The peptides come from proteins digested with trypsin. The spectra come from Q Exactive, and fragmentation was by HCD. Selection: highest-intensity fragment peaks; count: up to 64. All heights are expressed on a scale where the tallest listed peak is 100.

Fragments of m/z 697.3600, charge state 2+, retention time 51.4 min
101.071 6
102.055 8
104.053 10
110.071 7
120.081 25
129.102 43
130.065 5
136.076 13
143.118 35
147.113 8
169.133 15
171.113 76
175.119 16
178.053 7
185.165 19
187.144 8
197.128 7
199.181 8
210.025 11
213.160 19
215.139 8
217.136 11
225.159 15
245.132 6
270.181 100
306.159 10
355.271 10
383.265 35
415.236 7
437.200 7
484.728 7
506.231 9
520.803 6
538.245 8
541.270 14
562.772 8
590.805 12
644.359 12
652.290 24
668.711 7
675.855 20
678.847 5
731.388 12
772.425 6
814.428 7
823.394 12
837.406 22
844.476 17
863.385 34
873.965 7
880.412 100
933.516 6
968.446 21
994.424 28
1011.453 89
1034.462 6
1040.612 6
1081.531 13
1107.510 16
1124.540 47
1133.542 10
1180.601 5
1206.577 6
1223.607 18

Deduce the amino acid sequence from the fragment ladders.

The precursor at m/z 697.3600, charge 2+, has a neutral mass of 1392.705 Da.

y ions: C-terminus first, starting mass water plus a proton (19.018):
y1 175.119: +156.101 = R
y2 306.159: +131.040 = M
y3 437.200: +131.041 = M
y4 538.245: +101.045 = T
y5 652.290: +114.045 = N
y6 823.394: +171.104 = K(+43.01)
y7 880.412: +57.018 = G
y8 1011.453: +131.041 = M
y9 1124.540: +113.087 = L/I
y10 1223.607: +99.067 = V
The whole peptide (MH+) lies 170.11 above the last y ion, matching a mass that would fit A + V, or G + L/I

From the N-terminus, the b series, with one proton (1.007) as its origin:
b2 171.113: +170.106 = a mass that would fit A + V, or G + L/I
b3 270.181: +99.068 = V
b4 383.265: +113.084 = L/I

That gives {170.106}VLMGK(carb)NTMMR; these steps do not settle the rest. L is written for L/I.

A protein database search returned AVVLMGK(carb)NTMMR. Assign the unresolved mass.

Gap 170.106 -> AV (170.106)
Its calculated mass is 1392.704 Da, and the precursor gives 1392.705.

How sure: probable
Fragment annotation: 880.412 -> y7+ | 270.181 -> b3+ | 1011.453 -> y8+ | 171.113 -> b2+ | 1124.540 -> y9+ | 383.265 -> b4+ | 143.118 -> a2+ | 863.385 -> y7-NH3+ | 994.424 -> y8-NH3+ | 652.290 -> y5+ | 185.165 -> int(VL-CO) | 213.160 -> int(VL) | 1223.607 -> y10+ | 175.119 -> y1+ | 1107.510 -> y9-NH3+ | 823.394 -> y6+ | 217.136 -> int(LM-CO) | 306.159 -> y2+ | 355.271 -> a4+ | 104.053 -> imm. M | 506.231 -> y8++ | 562.772 -> y9++ | 538.245 -> y4+ | 437.200 -> y3+ | 1206.577 -> y10-NH3+ | 245.132 -> int(LM)